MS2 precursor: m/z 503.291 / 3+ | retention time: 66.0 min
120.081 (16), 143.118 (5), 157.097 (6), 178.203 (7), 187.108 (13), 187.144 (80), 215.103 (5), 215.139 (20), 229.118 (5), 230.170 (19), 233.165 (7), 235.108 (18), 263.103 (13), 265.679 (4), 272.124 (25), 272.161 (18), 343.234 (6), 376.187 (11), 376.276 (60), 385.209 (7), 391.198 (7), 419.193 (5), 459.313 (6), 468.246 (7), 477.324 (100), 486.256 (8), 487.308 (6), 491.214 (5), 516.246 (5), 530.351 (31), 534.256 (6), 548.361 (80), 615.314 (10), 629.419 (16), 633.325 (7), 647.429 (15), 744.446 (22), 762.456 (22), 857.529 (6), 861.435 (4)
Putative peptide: TLGVDFIDVATK[+229.1629]
Conf.: 0.99
Competing matches: nothing close
Elemental formula: C66[13C]4H115N14[15N]O21
Theoretical neutral mass: 1506.8496 Da
Intensity explained: 93%
Protein's organism: Mus musculus
Order not shown by the fragments: T1-L2, V4-D5
Marked peaks:
120.081 16 imm(F)
143.118 5 ?
157.097 6 internal GV
178.203 7 ?
187.108 13 internal VD-28
187.144 80 a2
215.103 5 internal VD
215.139 20 b2
229.118 5 internal ID
230.170 19 tag ion
233.165 7 ?
235.108 18 internal DF-28
263.103 13 internal DF
265.679 4 y3-18(2+)
272.124 25 internal GVD
272.161 18 b3
343.234 6 ?
376.187 11 internal DFI
376.276 60 y1
385.209 7 internal LGVD
391.198 7 ?
419.193 5 internal GVDF
459.313 6 y2-18
468.246 7 b5-18
477.324 100 y2
486.256 8 b5
487.308 6 ?
491.214 5 internal DFID
516.246 5 ?
530.351 31 y3-18
534.256 6 ?
548.361 80 y3
615.314 10 b6-18
629.419 16 y4-18
633.325 7 b6
647.429 15 y4
744.446 22 y5-18
762.456 22 y5
857.529 6 y6-18
861.435 4 b8

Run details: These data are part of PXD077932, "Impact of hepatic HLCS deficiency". The sample is from Mus musculus. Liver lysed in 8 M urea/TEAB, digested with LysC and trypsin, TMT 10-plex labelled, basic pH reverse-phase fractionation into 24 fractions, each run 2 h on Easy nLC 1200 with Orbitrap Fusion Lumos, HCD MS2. Sample details: run type: fraction series; material: liver; genotype: Hlcs floxed; time: 24 h fasted; tmt mix: eGFP-injected control and iCre-injected Hlcs liver knockout; fraction: 14. Peptides were produced with trypsin as the protease. Fragmentation was carried out by HCD, with Orbitrap Fusion Lumos as the instrument.